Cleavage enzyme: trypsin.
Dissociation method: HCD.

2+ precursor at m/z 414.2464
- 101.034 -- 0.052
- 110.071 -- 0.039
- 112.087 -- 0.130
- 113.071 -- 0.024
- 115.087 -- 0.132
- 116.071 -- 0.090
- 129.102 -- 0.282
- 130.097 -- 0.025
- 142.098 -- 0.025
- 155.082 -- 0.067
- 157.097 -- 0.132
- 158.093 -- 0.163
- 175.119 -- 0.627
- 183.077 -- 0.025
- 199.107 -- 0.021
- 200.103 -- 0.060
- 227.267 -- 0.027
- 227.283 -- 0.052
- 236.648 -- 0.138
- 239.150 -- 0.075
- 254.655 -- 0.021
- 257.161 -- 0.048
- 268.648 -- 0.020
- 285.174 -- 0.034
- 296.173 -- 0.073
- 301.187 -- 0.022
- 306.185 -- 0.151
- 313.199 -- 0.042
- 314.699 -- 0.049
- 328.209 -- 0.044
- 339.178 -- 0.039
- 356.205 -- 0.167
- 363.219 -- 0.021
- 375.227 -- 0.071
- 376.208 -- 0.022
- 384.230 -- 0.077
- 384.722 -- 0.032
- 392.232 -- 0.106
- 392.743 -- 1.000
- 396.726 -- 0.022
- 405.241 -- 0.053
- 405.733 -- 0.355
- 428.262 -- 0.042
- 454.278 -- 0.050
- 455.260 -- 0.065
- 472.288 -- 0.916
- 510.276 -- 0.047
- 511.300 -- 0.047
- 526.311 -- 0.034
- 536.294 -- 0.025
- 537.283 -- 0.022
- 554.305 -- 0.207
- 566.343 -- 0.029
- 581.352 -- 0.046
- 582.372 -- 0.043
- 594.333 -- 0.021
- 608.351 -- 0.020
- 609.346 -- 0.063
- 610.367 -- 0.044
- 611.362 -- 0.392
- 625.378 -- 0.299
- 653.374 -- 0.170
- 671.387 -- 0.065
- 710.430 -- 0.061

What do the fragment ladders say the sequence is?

Neutral precursor mass: 826.478 Da, from m/z 414.2464 at charge 2+.

b series, N-terminal end first, starting from the mass of a proton (1.007):
b1 101.034: +100.027 = G with the terminal +43.01
b2 200.103: +99.069 = V
b3 356.205: +156.102 = R
b5 554.305: +198.100 = a gap that may be P + T (this step gives no order)
b6 653.374: +99.069 = V
Interval from the last b ion to the full peptide (MH+ less H2O): 156.10 = R

Combined: [Carbamyl]-GVR[198.100]VR. These steps give only the mass of each gap.

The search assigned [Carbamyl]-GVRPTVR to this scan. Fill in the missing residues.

The gap of 198.100 is PT, calculated 198.100.
Calculated mass 826.477 Da; observed 826.478 Da.

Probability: 90%
Fragment ions:
m/z 175.119: y_1
m/z 472.288: y_4
m/z 236.648: y_4^2
m/z 314.699: y_5^2
m/z 101.034: b_1
m/z 200.103: b_2
m/z 356.205: b_3
m/z 554.305: b_5
m/z 653.374: b_6
m/z 158.093: y_1-NH3
m/z 257.161: y_2-NH3
m/z 454.278: y_4-H2O
m/z 455.260: y_4-NH3
m/z 611.362: y_5-NH3
m/z 306.185: y_5-NH3^2
m/z 710.430: y_6-NH3
m/z 339.178: b_3-NH3
m/z 536.294: b_5-H2O
m/z 537.283: b_5-NH3
m/z 268.648: b_5-H2O^2
m/z 328.209: a_3
m/z 526.311: a_5
m/z 625.378: a_6
m/z 405.241: precursor-H2O^2
m/z 405.733: precursor-NH3^2
m/z 199.107: internal-PT
m/z 112.087: imm R-NH3